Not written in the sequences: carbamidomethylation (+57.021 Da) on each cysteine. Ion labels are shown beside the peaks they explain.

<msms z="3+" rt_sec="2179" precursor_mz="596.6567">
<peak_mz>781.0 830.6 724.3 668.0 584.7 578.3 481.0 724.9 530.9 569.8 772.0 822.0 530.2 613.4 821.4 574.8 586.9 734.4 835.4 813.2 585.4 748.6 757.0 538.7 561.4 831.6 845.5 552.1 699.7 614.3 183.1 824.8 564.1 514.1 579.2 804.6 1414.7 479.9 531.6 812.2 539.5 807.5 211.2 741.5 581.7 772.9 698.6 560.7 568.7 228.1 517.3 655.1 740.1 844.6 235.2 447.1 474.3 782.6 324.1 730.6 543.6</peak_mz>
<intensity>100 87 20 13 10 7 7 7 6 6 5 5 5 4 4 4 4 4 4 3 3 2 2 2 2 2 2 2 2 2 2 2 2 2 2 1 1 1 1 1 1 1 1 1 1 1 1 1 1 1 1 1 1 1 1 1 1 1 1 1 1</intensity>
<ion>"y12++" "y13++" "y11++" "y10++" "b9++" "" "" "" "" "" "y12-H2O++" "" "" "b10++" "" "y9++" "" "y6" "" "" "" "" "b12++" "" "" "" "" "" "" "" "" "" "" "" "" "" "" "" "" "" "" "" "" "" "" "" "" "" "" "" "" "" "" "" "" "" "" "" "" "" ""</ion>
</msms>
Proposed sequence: KVIIWREENGTWEK
Probability: 99%
Formula: C82H126N22O23; Monoisotopic mass: 1786.9366 Da; Precursor error: +6.5 ppm; Explained intensity: 68%; Cleavages seen: 9 of 13; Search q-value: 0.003; Source protein: Protein SEC13 homolog (SEC13, P55735); Precursor neutral mass: 1786.948 Da; Stretches of unproven order: R6-E8, T11-W12, E13-K14

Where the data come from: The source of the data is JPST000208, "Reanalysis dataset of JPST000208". Sampled organism(s): Homo sapiens. Proteins were subjected to digestion with trypsin. MS used: LTQ Orbitrap Velos. Fragment m/z values are accurate only to about 0.5.